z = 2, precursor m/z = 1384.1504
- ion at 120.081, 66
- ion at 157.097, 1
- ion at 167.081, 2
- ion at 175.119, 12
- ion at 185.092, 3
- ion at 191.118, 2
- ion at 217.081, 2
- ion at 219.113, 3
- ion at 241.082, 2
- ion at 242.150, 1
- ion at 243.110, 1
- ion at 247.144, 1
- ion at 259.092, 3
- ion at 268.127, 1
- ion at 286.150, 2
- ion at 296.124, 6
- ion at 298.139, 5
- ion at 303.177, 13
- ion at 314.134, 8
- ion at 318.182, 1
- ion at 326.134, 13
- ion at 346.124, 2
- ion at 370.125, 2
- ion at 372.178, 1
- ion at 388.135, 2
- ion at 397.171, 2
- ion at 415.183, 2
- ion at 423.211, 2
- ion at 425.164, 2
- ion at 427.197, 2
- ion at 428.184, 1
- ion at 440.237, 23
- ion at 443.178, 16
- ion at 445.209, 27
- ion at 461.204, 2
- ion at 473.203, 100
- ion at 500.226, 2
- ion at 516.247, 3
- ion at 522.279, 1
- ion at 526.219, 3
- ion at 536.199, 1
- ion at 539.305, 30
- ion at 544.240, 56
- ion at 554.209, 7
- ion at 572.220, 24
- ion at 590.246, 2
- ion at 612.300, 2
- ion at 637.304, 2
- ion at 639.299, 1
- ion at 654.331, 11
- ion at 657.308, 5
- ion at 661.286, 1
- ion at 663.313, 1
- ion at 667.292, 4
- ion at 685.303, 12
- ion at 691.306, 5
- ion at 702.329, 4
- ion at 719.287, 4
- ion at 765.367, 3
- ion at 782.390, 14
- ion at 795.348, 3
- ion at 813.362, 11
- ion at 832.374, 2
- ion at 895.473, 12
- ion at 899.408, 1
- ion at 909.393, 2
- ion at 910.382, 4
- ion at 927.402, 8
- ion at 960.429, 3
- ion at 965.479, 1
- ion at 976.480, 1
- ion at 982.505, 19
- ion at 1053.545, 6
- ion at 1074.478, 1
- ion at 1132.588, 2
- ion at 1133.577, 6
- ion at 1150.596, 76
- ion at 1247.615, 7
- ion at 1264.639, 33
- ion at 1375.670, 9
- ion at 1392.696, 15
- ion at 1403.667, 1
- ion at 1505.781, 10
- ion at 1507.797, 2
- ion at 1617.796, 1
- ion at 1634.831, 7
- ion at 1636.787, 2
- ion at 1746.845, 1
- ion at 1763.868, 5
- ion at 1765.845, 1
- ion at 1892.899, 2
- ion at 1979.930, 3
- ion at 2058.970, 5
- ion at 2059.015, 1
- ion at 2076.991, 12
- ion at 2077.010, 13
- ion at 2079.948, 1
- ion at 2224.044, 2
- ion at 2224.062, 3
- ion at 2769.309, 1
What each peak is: b4 (473.203); y10 (1150.596); imm. F (120.081); b5 (544.240); y11 (1264.639); y4 (539.305); a4 (445.209); int. PSEEE (572.220); y3 (440.237); y8 (982.505); int. PSEE (443.178); y12 (1392.696); y6 (782.390); b3 (326.134); y2 (303.177); int. PSEEEL (685.303); y1 (175.119); y7 (895.473); y18 (2076.991); y5 (654.331); y13 (1505.781); y12-17 (1375.670); int. PSE (314.134); y14 (1634.831); y11-17 (1247.615); y9 (1053.545); int. PSE-18 (296.124); y10-17 (1133.577); b6 (691.306); y18-18 (2058.970); y15 (1763.868); a3 (298.139); int. PS (185.092); y17 (1979.930); y19 (2224.062); int. EE (259.092); int. FA (219.113); a5 (516.247); y6-17 (765.367); y3-17 (423.211); y2-17 (286.150); int. EEE (388.135); int. FPSE (461.204); y10-18 (1132.588); int. PS-18 (167.081); int. PASLQD (612.300); int. FA-28 (191.118); y5-17 (637.304); int. SEE (346.124); int. SE (217.081); int. EE-18 (241.082); int. EEE-18 (370.125); y16 (1892.899); int. VFA (318.182); int. PS-28 (157.097); y8-17 (965.479); int. LQ (242.150); a6 (663.313); y15-17 (1746.845); int. QN (243.110); y4-17 (522.279); y14-17 (1617.796); int. EEL (372.178); int. VF (247.144)
Best hit: (-17.03)-QDVFAFPSEEELQNPASLQDVHQR
Certainty: near certain
Modified residues: cyclisation to pyroglutamate on the N-terminus
Molecular formula: C121H179N33O42
Precursor error: -0.8 ppm
Explained intensity: 87%
Bonds covered: 21 of 23
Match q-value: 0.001
Precursor neutral mass: 2766.286 Da

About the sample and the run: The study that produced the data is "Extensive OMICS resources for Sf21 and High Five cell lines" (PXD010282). The study's record names Spodoptera frugiperda and Trichoplusia ni. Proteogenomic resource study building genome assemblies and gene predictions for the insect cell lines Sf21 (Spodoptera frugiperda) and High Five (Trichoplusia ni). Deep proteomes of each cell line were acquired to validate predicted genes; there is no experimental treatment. Conditions of this sample: strain: Sf21; material: cells; extract: tryptic peptides, high pH reversed-phase prefractionated; method: MaxQuant Andromeda peak list, HCD FTMS. Enzyme used for proteolysis: trypsin. Peaks come from MaxQuant's processed lists, in which most multiply charged fragments are given as 1+.